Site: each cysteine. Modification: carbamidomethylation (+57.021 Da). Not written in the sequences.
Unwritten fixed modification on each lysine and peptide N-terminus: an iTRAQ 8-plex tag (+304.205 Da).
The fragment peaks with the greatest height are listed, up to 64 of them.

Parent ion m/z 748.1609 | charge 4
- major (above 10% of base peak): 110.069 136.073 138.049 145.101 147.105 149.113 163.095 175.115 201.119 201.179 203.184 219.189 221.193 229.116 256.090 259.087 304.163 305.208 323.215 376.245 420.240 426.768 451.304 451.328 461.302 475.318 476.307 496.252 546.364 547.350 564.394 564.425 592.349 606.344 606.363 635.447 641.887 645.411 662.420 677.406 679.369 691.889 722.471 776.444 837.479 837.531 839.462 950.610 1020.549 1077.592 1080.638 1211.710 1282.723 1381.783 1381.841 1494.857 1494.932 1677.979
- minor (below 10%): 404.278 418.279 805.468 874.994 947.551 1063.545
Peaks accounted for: {"y2": 564.394, "y3": 635.447, "y4": 722.471, "b1": 420.240, "b2^2": 426.768, "b3^2": 476.307, "b4": 1080.638, "b5": 1211.710, "b5^2": 606.344, "b6": 1282.723, "b7": 1381.783, "b8": 1494.857, "b14^2": 1020.549, "b10-H2O": 1677.979, "b10-H2O^2": 839.462, "b11-H2O^2": 874.994}
ID: DKVEMAVLNSAGSELDSAIK
Chance of being right: 0.99
PTMs: only the fixed ones
Formula: C108[13C]21H221N32[15N]3O42S
Mass error: -14.2 ppm
Bond coverage: 12 of 19

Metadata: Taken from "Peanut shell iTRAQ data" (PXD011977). organism=Arachis hypogaea. Sample conditions: run type: fraction series; material: shell; extract: high-pH reversed-phase peptide fraction; itraq channels: mixed treatment conditions. Proteins were cut into peptides with trypsin. Mass spectrometer used: TripleTOF 5600.